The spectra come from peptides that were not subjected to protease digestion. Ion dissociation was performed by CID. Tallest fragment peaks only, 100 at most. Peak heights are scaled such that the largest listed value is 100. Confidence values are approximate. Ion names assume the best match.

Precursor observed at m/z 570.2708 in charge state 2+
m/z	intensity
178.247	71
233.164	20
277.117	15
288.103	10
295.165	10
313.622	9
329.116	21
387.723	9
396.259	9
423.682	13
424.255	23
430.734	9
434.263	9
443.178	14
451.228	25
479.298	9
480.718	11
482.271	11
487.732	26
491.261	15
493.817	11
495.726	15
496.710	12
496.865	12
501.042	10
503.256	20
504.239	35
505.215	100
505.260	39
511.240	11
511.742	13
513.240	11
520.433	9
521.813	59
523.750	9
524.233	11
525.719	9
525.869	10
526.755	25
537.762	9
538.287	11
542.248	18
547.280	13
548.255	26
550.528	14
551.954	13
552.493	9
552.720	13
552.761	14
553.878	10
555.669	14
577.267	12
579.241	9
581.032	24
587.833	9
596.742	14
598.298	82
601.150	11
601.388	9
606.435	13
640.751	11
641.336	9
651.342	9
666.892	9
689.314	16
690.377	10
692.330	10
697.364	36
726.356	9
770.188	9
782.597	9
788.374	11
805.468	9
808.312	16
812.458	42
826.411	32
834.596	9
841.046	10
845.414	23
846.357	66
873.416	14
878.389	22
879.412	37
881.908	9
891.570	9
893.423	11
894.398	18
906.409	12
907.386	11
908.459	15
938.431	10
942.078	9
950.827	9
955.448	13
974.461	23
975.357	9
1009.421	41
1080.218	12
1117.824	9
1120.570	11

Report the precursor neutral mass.
1138.527 Da, which is the difference m/z − 1.00728 multiplied by 2.

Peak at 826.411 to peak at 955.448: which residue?
The spacing comes out at 129.037. That corresponds to glutamate (E), residue mass 129.043.

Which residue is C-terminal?
F, that is, phenylalanine.

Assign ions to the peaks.
* 598.298 = y4
* 697.364 = y5
* 826.411 = y6
* 487.732 = b8^2
* 451.228 = y3
* 526.755 = y8^2
* 974.461 = b8
* 845.414 = b7
* 542.248 = b5
* 689.314 = b6
* 277.117 = y2-H2O
* 443.178 = b4
* 955.448 = y7
* 524.233 = b5-H2O
* 938.431 = y7-NH3

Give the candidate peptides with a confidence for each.
SPEEVFREF, near certain, 99%

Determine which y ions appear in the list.
y3, y4, y5, y6, y7 and y8.

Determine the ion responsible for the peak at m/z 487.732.
m/z 487.732: b8^2, the first 8 residues (SPEEVFRE), charge 2+.

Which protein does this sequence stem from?
DnaJ homolog subfamily B member 2 (DNAJB2, P25686), residues 98 to 106.